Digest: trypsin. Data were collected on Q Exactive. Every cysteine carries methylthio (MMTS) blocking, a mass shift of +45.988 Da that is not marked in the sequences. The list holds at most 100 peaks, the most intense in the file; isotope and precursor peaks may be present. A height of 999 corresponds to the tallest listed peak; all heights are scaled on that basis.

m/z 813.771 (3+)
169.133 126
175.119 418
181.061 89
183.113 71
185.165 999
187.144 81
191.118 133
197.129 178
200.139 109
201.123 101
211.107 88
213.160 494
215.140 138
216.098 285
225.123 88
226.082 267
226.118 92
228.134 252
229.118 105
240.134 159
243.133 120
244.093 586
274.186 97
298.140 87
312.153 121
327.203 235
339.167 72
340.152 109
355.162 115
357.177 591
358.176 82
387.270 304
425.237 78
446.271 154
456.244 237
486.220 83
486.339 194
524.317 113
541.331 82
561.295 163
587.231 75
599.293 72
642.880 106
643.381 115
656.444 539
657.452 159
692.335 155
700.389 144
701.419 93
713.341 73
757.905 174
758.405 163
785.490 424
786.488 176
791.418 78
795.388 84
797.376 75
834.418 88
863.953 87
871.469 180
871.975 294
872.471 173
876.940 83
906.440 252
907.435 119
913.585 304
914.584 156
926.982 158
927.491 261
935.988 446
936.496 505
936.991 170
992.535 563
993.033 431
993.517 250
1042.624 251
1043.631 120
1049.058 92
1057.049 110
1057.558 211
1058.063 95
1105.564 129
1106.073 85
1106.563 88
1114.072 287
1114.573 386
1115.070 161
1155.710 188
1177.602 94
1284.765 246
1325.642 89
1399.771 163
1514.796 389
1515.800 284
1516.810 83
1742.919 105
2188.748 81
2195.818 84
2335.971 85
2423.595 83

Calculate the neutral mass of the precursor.
Neutral mass: 2438.291 Da; formula: (m/z − 1.00728) × 3.

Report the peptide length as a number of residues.
21 residues.

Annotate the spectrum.
y1 +R = 175.119, y2 +V = 274.186, y3 +I = 387.270, y4 +V = 486.339, y6 +GI = 656.444, y7 +E = 785.490, y8 +K = 913.585, y9 +E = 1042.624, y10 +L = 1155.710, y11 +E = 1284.765, y11++ = 642.880, y12 +D = 1399.771, y12++ = 700.389, y13 +D = 1514.796, y13++ = 757.905, y15++ +NI = 871.469, y16++ +E = 935.988, y17++ +L = 992.535, y18++ +E = 1057.049, y19++ +N = 1114.072, b2 +VL = 213.160, b3 +N = 327.203, b4 +E = 456.244, y16-H2O++ = 926.982, y19-NH3++ = 1105.564, b7-NH3 = 795.388, a2 = 185.165, internal LN-CO = 200.139, internal ID-CO = 201.123, internal EL-CO = 215.140, internal NE-CO = 216.098, internal EL-H2O = 225.123, internal NE-H2O = 226.082, internal LN = 228.134, internal ID = 229.118, internal EL = 243.133, internal NE = 244.093, internal LNE-H2O = 339.167, internal LNE = 357.177, internal NELE = 486.220, internal LNE M+1 = 358.176, y11++ M+1 = 643.381, y6 M+1 = 657.452, y13++ M+1 = 758.405, y7 M+1 = 786.488, y15++ M+1 = 871.975, y15++ M+2 = 872.471, y8 M+1 = 914.584, y16-H2O++ M+1 = 927.491, y16++ M+1 = 936.496, y16++ M+2 = 936.991, y17++ M+1 = 993.033, y9 M+1 = 1043.631, y18++ M+1 = 1057.558, y18++ M+2 = 1058.063, y19-NH3++ M+1 = 1106.073, y19++ M+1 = 1114.573, y19++ M+2 = 1115.070, y13 M+1 = 1515.800, y13 M+2 = 1516.810

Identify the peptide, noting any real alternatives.
1. VLNELENIDDELEKEGIVIVR, confident